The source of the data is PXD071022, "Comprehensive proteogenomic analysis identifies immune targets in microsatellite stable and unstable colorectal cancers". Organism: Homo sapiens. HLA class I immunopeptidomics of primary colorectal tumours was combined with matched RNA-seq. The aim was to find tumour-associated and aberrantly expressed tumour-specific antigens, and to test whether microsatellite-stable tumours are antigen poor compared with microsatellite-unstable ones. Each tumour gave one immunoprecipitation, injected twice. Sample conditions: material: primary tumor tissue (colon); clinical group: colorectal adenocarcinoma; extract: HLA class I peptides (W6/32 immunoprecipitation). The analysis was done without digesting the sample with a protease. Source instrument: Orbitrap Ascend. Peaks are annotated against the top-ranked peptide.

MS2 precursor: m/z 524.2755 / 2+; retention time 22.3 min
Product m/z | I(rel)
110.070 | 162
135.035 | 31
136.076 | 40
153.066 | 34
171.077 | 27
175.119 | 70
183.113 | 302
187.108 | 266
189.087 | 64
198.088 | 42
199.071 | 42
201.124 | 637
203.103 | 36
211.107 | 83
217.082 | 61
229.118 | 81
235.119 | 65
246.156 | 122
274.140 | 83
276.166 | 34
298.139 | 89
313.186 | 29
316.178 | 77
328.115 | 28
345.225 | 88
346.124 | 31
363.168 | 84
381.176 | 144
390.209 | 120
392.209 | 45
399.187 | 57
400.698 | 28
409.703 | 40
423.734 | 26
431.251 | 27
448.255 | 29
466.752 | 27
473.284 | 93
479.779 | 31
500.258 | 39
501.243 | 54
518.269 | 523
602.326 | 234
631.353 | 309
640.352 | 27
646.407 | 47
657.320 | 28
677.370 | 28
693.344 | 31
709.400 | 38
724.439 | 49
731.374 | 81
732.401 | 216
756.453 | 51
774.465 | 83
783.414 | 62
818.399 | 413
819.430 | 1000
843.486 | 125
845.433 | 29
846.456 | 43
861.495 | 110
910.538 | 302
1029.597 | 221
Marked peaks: y1 +R 175.119 | y2 +T 276.166 | y3 +N 390.209 | y4 +Q 518.269 | y5 +I 631.353 | y5++ 316.178 | y6 +T 732.401 | y7 +S 819.430 | b2 +EV 229.118 | y4-H2O 500.258 | y4-NH3 501.243 | b2-H2O 211.107 | b3-H2O 298.139 | b4-H2O 399.187 | a2 201.124 | int ST-H2O 171.077 | int VS 187.108 | int ST 189.087
Candidate sequences:
* EVSTIQNTR (prob. 99%)
Chemical formula: C42H74N14O17; Precursor error: +0.8 ppm; Explained intensity: 50%; Backbone bonds with an ion: 7 of 8; Protein match: Adhesion G protein-coupled receptor E3 (ADGRE3, Q9BY15); Position in protein: 540-548; Organism: Homo sapiens; Observed mass: 1046.536 Da
Probable second peptide in the scan: EVSEEQVAR (2+), giving y2 246.156 | y3 345.225 | y4 473.284 | y5 602.326 | y6 731.374 | y7 818.399